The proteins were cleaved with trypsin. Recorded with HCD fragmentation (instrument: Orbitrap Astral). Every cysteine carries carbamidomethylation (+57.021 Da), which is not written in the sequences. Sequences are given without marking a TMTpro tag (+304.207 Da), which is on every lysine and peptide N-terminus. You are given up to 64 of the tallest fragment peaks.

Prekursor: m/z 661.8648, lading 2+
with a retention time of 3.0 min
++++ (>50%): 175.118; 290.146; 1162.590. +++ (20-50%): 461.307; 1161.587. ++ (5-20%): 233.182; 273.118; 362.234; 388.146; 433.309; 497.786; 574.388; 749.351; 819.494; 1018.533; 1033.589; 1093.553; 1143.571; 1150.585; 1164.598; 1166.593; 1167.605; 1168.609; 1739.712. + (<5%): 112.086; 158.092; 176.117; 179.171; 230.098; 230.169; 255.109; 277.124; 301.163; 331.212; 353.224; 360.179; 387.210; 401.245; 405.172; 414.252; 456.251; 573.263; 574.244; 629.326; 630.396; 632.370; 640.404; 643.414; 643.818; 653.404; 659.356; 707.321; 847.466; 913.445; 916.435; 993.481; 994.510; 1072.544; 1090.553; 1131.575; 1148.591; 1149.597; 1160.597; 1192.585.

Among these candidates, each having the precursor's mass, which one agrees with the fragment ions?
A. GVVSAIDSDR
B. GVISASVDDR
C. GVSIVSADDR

The answer is B, GVISASVDDR. Looking at matched b and y ions, we get 6 for A, 10 for B and 7 for C.

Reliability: 0.99
Interpreted peaks: 290.146 (y2); 175.118 (y1); 461.307 (b2); 1033.589 (b8); 433.309 (a2); 819.494 (b6); 574.388 (b3); 273.118 (y2-NH3); 749.351 (y7); 388.146 (y3-NH3); 362.234 (b1); 405.172 (y3); 1149.597 (b9 M+1); 1148.591 (b9); 574.244 (y5-NH3); 158.092 (y1-NH3); 112.086 (imm. R-NH3); 643.414 (b4-H2O); 573.263 (y5-H2O)